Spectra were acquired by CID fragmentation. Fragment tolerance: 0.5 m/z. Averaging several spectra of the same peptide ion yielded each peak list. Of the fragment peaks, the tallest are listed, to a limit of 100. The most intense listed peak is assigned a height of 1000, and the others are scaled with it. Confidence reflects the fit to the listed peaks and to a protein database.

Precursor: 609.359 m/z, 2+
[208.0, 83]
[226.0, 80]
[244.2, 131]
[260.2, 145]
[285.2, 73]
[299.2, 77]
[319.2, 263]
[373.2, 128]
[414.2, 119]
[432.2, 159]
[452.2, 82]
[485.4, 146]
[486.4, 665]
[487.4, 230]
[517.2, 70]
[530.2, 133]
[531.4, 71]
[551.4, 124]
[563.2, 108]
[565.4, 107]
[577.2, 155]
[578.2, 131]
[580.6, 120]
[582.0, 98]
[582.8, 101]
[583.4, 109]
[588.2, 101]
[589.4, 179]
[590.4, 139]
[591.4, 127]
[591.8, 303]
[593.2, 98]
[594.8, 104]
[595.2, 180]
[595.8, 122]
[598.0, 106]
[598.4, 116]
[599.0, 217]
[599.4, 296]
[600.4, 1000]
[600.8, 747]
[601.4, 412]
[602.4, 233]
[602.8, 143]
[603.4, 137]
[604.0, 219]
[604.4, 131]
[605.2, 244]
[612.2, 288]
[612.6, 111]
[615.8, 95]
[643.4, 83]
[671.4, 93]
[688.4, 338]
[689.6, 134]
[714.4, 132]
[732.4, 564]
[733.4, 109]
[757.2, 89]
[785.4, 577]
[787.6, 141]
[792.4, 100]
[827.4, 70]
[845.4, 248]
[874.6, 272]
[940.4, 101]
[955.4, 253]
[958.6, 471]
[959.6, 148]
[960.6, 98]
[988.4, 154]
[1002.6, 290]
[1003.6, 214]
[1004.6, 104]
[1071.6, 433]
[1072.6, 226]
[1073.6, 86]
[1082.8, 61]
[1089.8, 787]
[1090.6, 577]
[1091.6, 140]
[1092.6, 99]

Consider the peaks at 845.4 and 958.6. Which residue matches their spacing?
The match is leucine or isoleucine (L/I): gap 113.2, residue mass 113.1.

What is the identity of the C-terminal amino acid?
K = lysine.

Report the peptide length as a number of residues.
The peptide is 12 residues long.

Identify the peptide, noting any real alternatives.
KSGASVSDLILK
Match confidence: 99%
Also possible: none

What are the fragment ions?
260.2: y2 | 373.2: y3 | 486.4: y4 | 688.4: y6 | 787.6: y7 | 874.6: y8 | 1002.6: y10 | 1089.8: y11 | 732.4: b8 | 845.4: b9 | 958.6: b10 | 1071.6: b11 | 583.4: y5-H2O | 671.4: y6-NH3 | 414.2: b5-NH3 | 599.4: b7-H2O | 714.4: b8-H2O | 827.4: b9-H2O | 600.4: parent-H2O²⁺ | 487.4: y4 isotope | 689.6: y6 isotope | 733.4: b8 isotope | 959.6: b10 isotope | 1003.6: y10 isotope

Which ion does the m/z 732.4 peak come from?
m/z 732.4 is labelled b8, which refers to the first 8 residues (KSGASVSD), charge 1+.

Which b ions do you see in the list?
b8, b9, b10 and b11.

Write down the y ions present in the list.
y2, y3, y4, y6, y7, y8, y10 and y11.